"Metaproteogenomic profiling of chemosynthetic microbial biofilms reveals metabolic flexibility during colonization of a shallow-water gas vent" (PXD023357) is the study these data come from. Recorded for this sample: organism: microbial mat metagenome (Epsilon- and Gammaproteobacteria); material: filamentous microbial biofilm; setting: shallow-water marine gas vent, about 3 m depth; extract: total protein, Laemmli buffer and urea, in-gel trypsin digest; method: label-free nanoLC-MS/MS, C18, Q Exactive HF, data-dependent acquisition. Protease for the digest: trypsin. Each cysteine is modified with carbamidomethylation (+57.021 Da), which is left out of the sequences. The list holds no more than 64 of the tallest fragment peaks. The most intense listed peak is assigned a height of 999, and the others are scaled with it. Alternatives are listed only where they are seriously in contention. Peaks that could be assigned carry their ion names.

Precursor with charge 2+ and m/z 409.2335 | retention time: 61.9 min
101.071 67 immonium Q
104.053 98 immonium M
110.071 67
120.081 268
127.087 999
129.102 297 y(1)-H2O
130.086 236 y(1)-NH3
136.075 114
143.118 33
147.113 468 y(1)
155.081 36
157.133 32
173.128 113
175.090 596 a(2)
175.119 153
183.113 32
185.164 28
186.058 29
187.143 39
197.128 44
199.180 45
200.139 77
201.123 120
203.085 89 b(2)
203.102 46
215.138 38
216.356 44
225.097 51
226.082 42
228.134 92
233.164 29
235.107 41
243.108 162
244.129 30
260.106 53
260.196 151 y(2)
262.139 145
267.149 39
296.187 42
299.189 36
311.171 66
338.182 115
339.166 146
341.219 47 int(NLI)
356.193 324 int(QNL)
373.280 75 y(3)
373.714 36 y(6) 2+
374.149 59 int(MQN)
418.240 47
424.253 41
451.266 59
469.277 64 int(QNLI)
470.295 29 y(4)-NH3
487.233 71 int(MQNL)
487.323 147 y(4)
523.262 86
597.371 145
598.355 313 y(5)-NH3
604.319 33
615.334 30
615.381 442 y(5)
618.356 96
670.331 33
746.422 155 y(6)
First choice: AMQNLIK
Certainty: 75%
Close rivals: AMQNLLK [25%]
The sequence fits with Ile and with Leu.
Measured neutral mass: 816.452 Da